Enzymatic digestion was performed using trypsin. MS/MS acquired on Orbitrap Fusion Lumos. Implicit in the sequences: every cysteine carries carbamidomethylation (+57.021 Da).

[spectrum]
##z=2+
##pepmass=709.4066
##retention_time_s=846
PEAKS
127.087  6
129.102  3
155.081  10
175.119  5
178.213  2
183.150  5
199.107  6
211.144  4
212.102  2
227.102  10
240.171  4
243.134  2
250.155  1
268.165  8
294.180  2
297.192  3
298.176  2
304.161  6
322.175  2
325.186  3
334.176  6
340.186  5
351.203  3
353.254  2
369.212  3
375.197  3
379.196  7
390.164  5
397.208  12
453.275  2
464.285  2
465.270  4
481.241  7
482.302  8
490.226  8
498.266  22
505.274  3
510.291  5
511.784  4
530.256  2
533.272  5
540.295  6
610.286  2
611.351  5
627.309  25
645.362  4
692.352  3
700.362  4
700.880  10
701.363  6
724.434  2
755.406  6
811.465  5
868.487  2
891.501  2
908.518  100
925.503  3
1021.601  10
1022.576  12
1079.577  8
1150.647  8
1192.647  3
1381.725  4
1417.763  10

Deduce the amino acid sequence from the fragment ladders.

The uncharged mass of the precursor at m/z 709.4066 (2+) is 1416.799 Da.

From a start of water plus a proton (19.018), the y ions read from the C-terminal end:
y1 175.119: +156.101 = R
y2 304.161: +129.042 = E
y4 498.266: +194.105 = tentatively P + P
y5 611.351: +113.085 = L/I
y6 724.434: +113.083 = L/I
y7 811.465: +87.031 = S
y8 908.518: +97.053 = P
y9 1021.601: +113.083 = L/I
y10 1150.647: +129.046 = E
Mass difference, last y ion to MH+: 267.16 = residues left unassigned

With a proton (1.007) as the starting point, the b ladder from the N-terminus reads:
b2 155.081: +154.074 = tentatively G + P, order unknown
b3 268.165: +113.084 = L/I
b4 397.208: +129.043 = E
b5 510.291: +113.083 = L/I

What the steps support is [154.074 Da]LELPSLL[194.105 Da]ER; they leave the rest open. L stands for leucine or isoleucine, which have the same mass.

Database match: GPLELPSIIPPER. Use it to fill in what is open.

GP weighs 154.074, for the gap of 154.074.
PP weighs 194.106, for the gap of 194.105.
Peptide mass: 1416.798 Da (calculated).

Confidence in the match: confident, 99%
Explained peaks: 175.12 y1, 304.16 y2, 498.27 y4, 611.35 y5, 724.43 y6, 811.47 y7, 908.52 y8, 1021.60 y9, 1150.65 y10, 155.08 b2, 268.17 b3, 397.21 b4, 510.29 b5, 481.24 y4-17, 250.16 b3-18, 379.20 b4-18, 127.09 a2, 240.17 a3, 369.21 a4, 183.15 int(PL-28), 199.11 int(PE-28), 211.14 int(PL), 227.10 int(PE), 243.13 int(LE), 298.18 int(LPS), 322.18 int(PLE-18), 340.19 int(PLE)